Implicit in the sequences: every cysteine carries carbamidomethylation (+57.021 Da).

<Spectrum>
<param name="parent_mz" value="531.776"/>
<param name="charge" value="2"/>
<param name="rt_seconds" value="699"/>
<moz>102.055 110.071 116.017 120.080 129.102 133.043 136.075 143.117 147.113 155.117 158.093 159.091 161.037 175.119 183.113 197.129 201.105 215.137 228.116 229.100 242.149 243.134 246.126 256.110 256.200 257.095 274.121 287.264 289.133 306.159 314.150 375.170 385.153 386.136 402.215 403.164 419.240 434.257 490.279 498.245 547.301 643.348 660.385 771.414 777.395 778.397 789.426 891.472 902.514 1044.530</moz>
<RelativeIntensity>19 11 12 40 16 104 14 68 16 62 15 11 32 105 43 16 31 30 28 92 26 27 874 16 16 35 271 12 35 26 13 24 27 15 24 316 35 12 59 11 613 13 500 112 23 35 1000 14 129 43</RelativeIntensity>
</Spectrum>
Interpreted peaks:
* 175.119 = y1
* 306.159 = y2
* 419.240 = y3
* 490.279 = y4
* 547.301 = y5
* 660.385 = y6
* 789.426 = y7
* 902.514 = y8
* 274.121 = b2
* 403.164 = b3
* 158.093 = y1-NH3
* 289.133 = y2-NH3
* 402.215 = y3-NH3
* 771.414 = y7-H2O
* 256.110 = b2-H2O
* 385.153 = b3-H2O
* 133.043 = a1
* 246.126 = a2
* 375.170 = a3
* 215.137 = int LE-CO
* 242.149 = int IGA
* 243.134 = int LE
* 102.055 = immonium E
Possible peptides:
- CLEIGALMR (confidence 0.99)
Elemental formula: C44H79N13O13S2
Theoretical neutral mass: 1061.5362 Da
Intensity explained: 86%
Bonds covered: 8 of 8

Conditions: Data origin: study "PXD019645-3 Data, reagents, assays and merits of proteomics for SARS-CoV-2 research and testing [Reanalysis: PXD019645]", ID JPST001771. Recorded for this sample: material: cells. The sample was digested using trypsin. Acquired on Orbitrap Fusion Lumos.